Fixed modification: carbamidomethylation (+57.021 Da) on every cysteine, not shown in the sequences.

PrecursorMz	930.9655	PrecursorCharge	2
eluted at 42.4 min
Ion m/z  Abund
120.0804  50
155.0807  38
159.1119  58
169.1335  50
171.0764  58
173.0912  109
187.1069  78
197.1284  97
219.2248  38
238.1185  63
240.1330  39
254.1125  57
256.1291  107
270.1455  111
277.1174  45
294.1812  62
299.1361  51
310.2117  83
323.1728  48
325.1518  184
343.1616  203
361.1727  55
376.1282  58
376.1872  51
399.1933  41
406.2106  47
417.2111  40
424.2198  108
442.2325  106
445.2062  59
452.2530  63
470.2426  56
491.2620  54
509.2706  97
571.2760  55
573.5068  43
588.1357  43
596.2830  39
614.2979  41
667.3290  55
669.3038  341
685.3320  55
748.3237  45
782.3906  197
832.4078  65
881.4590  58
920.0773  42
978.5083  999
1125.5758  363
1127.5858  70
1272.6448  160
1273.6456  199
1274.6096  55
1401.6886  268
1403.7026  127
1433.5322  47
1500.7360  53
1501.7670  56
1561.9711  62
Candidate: ATTSVEFFPVICGSAFK, probability 0.99
PTMs: only the fixed ones
Molecular formula: C86H129N19O25S
Precursor mass error: +2.0 ppm
Matched intensity: 70%
Cleavages seen: 12 of 16
Precursor neutral mass: 1859.916 Da
Stretches of unproven order: A1-T2, T3-S4, S14-A15, F16-K17
Assigned peaks: 978.5083 = y9; 1125.5758 = y10; 669.3038 = y6; 1401.6886 = y12; 343.1616 = b4-H2O; 1273.6456 = y11 M+1; 782.3906 = y7; 1272.6448 = y11; 173.0912 = b2; 256.1291 = b3-H2O; 442.2325 = b5-H2O; 197.1284 = int PV; 509.2706 = y5; 310.2117 = int PVI; 187.1069 = int SV; 452.2530 = y4; 294.1812 = y2; 376.1282 = int CGSA; 159.1119 = int SV-CO; 881.4590 = y8; 470.2426 = int PVIC; 571.2760 = b6-H2O; 361.1727 = b4; 491.2620 = y5-H2O; 376.1872 = int VEF; 169.1335 = int PV-CO; 120.0804 = imm(F); 277.1174 = int EF; 614.2979 = int PVICGS; 155.0807 = b2-H2O

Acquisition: Digestion enzyme: trypsin. Spectra were recorded on Q Exactive HF using HCD fragmentation.